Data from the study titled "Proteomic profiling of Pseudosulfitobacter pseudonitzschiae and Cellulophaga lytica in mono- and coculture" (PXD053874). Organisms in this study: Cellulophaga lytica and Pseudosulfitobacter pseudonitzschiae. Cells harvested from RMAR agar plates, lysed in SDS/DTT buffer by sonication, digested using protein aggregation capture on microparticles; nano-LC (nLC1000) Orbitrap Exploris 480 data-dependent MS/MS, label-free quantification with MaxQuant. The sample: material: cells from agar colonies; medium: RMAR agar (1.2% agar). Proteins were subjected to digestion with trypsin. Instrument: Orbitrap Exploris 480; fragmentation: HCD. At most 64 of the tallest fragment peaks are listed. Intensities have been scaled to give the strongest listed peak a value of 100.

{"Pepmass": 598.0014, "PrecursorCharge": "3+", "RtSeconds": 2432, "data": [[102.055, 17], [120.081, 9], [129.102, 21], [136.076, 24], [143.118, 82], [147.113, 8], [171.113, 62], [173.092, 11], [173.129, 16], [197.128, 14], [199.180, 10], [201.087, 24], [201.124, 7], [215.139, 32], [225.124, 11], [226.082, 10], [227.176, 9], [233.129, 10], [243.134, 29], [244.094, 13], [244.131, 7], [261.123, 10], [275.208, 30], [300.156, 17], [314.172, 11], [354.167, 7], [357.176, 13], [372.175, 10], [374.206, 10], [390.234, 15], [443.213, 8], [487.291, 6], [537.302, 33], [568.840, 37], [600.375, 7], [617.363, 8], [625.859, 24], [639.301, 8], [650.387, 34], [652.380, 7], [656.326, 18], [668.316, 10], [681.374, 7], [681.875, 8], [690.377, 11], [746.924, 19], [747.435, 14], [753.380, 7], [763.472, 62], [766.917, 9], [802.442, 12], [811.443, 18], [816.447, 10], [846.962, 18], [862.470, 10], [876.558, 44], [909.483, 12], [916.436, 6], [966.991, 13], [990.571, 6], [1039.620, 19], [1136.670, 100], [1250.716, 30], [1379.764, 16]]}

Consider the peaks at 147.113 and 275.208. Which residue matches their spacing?
Taking the difference yields 128.095, in agreement with lysine (K), residue mass 128.095.

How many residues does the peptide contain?
Peptide length = 15 residues.

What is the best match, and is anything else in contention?
VAELENPYILLFDKK (confidence 99%)

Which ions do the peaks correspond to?
102.055 [Imm-E], 120.081 [Imm-F], 129.102 [y1-H2O], 136.076 [Imm-Y], 143.118 [a2], 147.113 [y1], 171.113 [b2], 173.092 [int AE-CO], 199.180 [int IL-CO], 201.087 [int AE], 215.139 [int EL-CO], 225.124 [int EL-H2O], 226.082 [int EN-H2O], 227.176 [int IL], 233.129 [int PY-CO], 243.134 [int EL], 244.094 [int EN], 244.131 [int DK], 261.123 [int PY], 275.208 [y2], 300.156 [b3], 314.172 [int AEL], 354.167 [int ELE-H2O], 357.176 [int LEN], 372.175 [int ELE], 374.206 [int PYI], 390.234 [y3], 443.213 [int AELE], 487.291 [int PYIL], 537.302 [y4], 568.840 [y9++], 600.375 [int PYILL], 625.859 [y10++], 639.301 [b6-NH3], 650.387 [y5], 656.326 [b6], 681.374 [y11-H2O++], 681.875 [y11-NH3++], 690.377 [y11++], 746.924 [y12++], 753.380 [b7], 763.472 [y6], 802.442 [y13-H2O++], 811.443 [y13++], 846.962 [y14++], 876.558 [y7], 916.436 [b8], 1039.620 [y8], 1136.670 [y9], 1250.716 [y10], 1379.764 [y11]

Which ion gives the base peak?
m/z 1136.670: y9, the last 9 residues (PYILLFDKK), charge 1+.

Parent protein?
Chaperonin GroEL (groEL, F0RCC5, Cellulophaga lytica), residues 212 to 226.

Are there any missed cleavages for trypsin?
The chain stayed uncut after K14, which makes 1.

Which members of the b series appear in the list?
b2, b3, b6, b7 and b8.